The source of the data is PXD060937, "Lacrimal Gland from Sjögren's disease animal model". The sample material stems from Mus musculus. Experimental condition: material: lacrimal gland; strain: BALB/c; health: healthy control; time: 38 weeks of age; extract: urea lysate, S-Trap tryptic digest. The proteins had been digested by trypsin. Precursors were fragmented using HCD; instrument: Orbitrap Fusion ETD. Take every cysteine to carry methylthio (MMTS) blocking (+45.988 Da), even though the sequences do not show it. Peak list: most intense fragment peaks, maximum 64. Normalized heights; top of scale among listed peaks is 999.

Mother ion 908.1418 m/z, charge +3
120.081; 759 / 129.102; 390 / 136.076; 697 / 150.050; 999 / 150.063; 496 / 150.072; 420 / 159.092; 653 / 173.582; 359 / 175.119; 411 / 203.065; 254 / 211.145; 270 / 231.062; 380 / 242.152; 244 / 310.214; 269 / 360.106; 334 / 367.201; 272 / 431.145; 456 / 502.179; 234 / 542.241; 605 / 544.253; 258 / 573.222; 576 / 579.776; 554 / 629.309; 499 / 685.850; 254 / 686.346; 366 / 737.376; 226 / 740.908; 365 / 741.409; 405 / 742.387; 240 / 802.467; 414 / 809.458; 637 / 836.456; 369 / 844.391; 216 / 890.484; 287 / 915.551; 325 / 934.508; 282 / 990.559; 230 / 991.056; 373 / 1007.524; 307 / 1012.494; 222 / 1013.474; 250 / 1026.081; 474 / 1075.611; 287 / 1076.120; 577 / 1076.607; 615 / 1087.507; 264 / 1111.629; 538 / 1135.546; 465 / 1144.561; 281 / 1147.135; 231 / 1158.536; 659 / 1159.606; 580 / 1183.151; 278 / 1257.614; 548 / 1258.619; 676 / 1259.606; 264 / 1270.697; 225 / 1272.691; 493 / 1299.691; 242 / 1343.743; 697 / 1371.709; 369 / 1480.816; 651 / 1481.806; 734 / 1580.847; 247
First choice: DDEAAAVALSSLVHALDELNMVAIVR (prob. 99%)
PTMs: none | Calculated mass: 2721.4007 Da | Precursor error: +1.0 ppm | Share of listed intensity explained: 34% | Bond coverage: 15 of 25 | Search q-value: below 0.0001 | From protein: X-ray repair cross-complementing protein 5 (Xrcc5, P27641) | Order not shown by the fragments: L9-S10, S11-V13, D17-E18, N20-V25
Labelled peaks: y1 at 175.119, y7 at 802.467, y8 at 915.551, y10 at 1159.606, y11 at 1272.691, y12 at 1343.743, y13 at 1480.816, y13++ at 740.908, y16++ at 890.484, y18++ at 990.559, y19++ at 1026.081, y20++ at 1075.611, b2 at 231.062, b3 at 360.106, b4 at 431.145, b5 at 502.179, b6 at 573.222, a2 at 203.065, internal AAV at 242.152, y13++ M+1 at 741.409, y18++ M+1 at 991.056, y20++ M+1 at 1076.120